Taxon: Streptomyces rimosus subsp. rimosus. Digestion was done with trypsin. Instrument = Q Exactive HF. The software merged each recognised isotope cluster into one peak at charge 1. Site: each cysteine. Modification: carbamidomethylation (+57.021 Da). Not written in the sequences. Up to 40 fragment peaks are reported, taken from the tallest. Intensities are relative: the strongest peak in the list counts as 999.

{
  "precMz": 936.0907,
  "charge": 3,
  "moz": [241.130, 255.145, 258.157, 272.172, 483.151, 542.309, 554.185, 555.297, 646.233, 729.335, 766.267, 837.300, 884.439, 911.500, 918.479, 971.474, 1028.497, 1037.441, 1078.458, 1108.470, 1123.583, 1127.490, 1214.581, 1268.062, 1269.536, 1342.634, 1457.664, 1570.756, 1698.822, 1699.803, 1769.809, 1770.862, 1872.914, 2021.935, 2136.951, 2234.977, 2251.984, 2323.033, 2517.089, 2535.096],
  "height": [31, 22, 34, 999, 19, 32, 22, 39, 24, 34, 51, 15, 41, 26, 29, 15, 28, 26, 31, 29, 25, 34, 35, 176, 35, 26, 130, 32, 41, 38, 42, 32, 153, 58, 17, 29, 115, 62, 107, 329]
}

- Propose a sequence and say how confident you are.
  TRPAGGTGWSGWQDIQAHDDDAPDPR (prob. 0.99)

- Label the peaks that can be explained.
  y2 +PR at 272.172, y5 +APD at 555.297, y9 at 1037.441, y10 +A at 1108.470, b2 +TR at 258.157, b9 at 884.439, b10 +S at 971.474, b11 +G at 1028.497, b12 +W at 1214.581, b13 +Q at 1342.634, b14 +D at 1457.664, b14(2+) at 729.335, b15 +I at 1570.756, b16 +Q at 1698.822, b19 +AHD at 2021.935, b20 +D at 2136.951, b21 +D at 2251.984, b22 +A at 2323.033, b24 +PD at 2535.096, b24(2+) at 1268.062, y2-NH3 at 255.145, b2-NH3 at 241.130, b21-NH3 at 2234.977, b24-H2O at 2517.089, internal HDDD at 483.151

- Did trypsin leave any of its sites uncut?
  None present.

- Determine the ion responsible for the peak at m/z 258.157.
  Peak m/z 258.157 -> b2: the first 2 residues (TR), charge 1+.

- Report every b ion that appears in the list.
  b2, b9, b10, b11, b12, b13, b14, b15, b16, b19, b20, b21, b22 and b24.

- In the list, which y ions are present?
  y2, y5, y9 and y10.